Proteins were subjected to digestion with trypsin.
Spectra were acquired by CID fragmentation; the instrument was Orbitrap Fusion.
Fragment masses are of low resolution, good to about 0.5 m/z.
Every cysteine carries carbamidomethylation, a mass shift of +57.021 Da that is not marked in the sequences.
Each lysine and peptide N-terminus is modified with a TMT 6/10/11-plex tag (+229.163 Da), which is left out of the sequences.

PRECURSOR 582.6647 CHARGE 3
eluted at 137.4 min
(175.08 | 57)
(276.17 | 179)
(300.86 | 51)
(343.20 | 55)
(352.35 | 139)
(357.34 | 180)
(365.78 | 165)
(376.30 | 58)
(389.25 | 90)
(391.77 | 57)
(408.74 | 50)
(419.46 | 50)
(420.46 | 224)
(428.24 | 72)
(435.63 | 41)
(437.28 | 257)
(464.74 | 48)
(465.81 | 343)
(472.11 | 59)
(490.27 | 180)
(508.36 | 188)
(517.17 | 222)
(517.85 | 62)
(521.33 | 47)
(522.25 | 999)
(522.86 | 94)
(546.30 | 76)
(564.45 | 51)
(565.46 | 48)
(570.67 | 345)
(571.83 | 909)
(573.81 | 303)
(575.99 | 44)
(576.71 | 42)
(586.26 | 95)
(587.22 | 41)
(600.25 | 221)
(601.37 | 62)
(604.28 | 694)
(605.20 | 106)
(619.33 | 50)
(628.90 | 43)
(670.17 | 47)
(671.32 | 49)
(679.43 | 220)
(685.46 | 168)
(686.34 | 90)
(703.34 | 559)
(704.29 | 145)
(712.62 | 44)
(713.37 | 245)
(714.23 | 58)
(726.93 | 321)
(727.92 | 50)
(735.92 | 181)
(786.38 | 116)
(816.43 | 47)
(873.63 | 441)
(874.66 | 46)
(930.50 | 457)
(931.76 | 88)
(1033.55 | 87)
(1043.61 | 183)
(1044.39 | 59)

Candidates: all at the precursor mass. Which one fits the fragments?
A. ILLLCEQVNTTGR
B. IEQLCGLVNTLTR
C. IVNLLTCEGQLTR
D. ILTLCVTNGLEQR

Choose B, IEQLCGLVNTLTR. Matched b and y ions stand at 2 for A, 20 for B, 8 for C and 4 for D.

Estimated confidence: 99%
Assignments:
175.08  y1
276.17  y2
343.20  b1
352.35  y6++
357.34  b4++
389.25  y3
408.74  y7++
437.28  y8++
465.81  b6++
490.27  y4
508.36  y9-H2O++
517.17  y9++
522.25  b7++
571.83  b8++
573.81  y10++
586.26  y5-H2O
600.25  b3
601.37  b3 M+1
604.28  y5
605.20  y5 M+1
679.43  b10++
685.46  a4 or y6-H2O
703.34  y6
704.29  y6 M+1
713.37  b4
714.23  b4 M+1
726.93  b11-H2O++
735.92  b11++
786.38  b12++
816.43  y7
873.63  y8 or b5
930.50  b6
1033.55  y9
1043.61  b7